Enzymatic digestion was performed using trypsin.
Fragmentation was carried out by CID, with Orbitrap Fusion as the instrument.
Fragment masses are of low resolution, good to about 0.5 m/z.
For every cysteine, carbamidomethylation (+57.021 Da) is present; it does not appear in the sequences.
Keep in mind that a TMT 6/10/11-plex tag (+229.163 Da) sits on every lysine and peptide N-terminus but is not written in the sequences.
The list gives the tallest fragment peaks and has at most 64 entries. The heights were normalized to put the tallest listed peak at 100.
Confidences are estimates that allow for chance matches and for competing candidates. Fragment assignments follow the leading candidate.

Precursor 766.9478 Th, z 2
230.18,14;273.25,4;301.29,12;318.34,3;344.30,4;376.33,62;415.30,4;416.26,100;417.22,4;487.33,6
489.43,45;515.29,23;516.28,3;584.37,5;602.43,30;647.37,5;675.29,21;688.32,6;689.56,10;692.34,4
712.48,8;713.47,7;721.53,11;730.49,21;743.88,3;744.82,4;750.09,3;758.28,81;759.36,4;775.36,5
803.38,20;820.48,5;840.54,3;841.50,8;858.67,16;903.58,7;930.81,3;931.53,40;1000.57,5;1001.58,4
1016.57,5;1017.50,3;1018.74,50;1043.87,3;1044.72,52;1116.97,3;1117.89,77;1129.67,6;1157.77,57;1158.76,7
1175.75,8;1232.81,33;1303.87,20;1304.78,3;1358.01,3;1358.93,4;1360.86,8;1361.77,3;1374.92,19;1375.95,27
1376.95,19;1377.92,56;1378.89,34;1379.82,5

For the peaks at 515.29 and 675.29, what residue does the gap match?
The residue mass of cysteine (C) with carbamidomethylation is 160.03, which matches the gap of 160.00.

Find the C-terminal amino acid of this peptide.
K (lysine).

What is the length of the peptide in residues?
Length: 9 residues.

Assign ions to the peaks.
376.33 [y1] | 489.43 [y2] | 602.43 [y3] | 730.49 [y4] | 858.67 [y5] | 1018.74 [y6] | 1117.89 [y7] | 1232.81 [y8] | 301.29 [b1] | 416.26 [b2] | 515.29 [b3] | 675.29 [b4] | 803.38 [b5] | 931.53 [b6] | 1044.72 [b7] | 1157.77 [b8] | 584.37 [y3-H2O] | 712.48 [y4-H2O] | 840.54 [y5-H2O] | 841.50 [y5-NH3] | 1000.57 [y6-H2O] | 273.25 [a1] | 487.33 [a3] | 647.37 [a4] | 903.58 [a6] | 1016.57 [a7] | 1129.67 [a8] | 758.28 [prec-H2O^2] | 417.22 [b2+i] | 516.28 [b3+i] | 1158.76 [b8+i]

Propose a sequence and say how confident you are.
1. ADVCQQLLK (prob. 99%)

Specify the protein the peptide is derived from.
Actin-related protein 2/3 complex subunit 5 (PAPYR_9074, A0ABQ8UDB2), residues 101 to 109.